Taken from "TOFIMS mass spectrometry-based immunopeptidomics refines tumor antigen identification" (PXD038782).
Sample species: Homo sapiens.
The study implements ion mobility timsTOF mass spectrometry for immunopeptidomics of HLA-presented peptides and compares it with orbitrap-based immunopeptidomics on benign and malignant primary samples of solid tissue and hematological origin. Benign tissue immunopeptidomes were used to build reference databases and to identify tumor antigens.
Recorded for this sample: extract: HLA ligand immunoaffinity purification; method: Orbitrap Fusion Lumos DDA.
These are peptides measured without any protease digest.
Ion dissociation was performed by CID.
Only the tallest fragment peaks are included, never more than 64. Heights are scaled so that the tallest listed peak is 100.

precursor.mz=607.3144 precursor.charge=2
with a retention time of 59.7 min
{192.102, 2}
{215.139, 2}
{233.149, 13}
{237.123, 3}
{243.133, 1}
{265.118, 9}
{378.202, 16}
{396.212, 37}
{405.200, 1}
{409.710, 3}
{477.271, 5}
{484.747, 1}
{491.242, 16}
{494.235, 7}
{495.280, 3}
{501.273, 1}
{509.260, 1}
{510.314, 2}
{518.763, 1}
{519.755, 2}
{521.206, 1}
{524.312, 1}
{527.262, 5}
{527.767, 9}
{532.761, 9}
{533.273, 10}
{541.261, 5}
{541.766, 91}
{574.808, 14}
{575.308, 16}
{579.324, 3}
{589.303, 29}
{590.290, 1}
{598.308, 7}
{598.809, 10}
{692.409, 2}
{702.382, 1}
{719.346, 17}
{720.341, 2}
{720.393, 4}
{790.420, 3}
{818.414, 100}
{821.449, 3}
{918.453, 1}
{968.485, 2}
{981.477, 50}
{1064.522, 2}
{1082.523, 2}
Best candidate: [Gln->pyro-Glu]-QPREPQVYTL (prob. 0.99)
Chemical formula: C55H84N14O17
Precursor mass error: +0.3 ppm
Cleavages seen: 5 of 9
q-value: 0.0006
Precursor neutral mass: 1212.614 Da
Order not shown by the fragments: Q1-E4, P5-Q6
Peak labels: 233.149 is y2; 396.212 is y3; 495.280 is y4; 720.393 is y6; 494.235 is b4; 719.346 is b6; 818.414 is b7; 409.710 is b7(2+); 981.477 is b8; 491.242 is b8(2+); 1082.523 is b9; 541.766 is b9(2+); 215.139 is y2-18; 378.202 is y3-18; 477.271 is y4-18; 702.382 is y6-18; 1064.522 is b9-18; 532.761 is b9-18(2+); 790.420 is a7; 598.308 is prec-18(2+); 237.123 is int(YT-28); 265.118 is int(YT)
Probably co-isolated: FPM[Oxidation]EIRQYL [z=2] - 521.206 is b4; 579.324 is y4; 692.409 is y5; 821.449 is y6; 918.453 is b7; 968.485 is y7